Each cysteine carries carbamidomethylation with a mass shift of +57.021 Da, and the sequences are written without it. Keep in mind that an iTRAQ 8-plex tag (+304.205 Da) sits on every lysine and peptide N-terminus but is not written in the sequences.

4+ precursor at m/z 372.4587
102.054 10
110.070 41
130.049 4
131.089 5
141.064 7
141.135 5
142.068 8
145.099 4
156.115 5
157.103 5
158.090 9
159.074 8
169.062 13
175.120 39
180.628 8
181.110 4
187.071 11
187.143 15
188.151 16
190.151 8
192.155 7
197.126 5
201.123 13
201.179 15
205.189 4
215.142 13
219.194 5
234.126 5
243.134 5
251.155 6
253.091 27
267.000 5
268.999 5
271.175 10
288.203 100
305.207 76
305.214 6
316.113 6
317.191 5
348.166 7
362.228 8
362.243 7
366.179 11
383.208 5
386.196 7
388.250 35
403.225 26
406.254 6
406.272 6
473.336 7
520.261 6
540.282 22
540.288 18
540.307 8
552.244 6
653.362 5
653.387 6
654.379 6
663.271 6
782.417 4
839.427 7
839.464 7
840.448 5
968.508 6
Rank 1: TLEGELHDLR
Chance of being right: 99%
Mass error: -2.5 ppm | Matched intensity: 37% | Backbone bonds with an ion: 8 of 9 | Species: Felis catus
Peak labels:
y2 288.203
imm(H) 110.070
y1 175.120
y3 403.225
y4 540.288
y2-NH3 271.175
imm(E) 102.054
y1-NH3 158.090
y3-NH3 386.196
y7 839.427
int EGE 316.113
b1 406.254
y5 653.362
y6 782.417

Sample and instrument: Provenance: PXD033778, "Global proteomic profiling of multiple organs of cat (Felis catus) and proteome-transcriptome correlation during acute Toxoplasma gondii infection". The specimen is from Felis catus. Conditions of this sample: time: 7 days post-infection. Cleavage enzyme: trypsin. Acquired on TripleTOF 5600.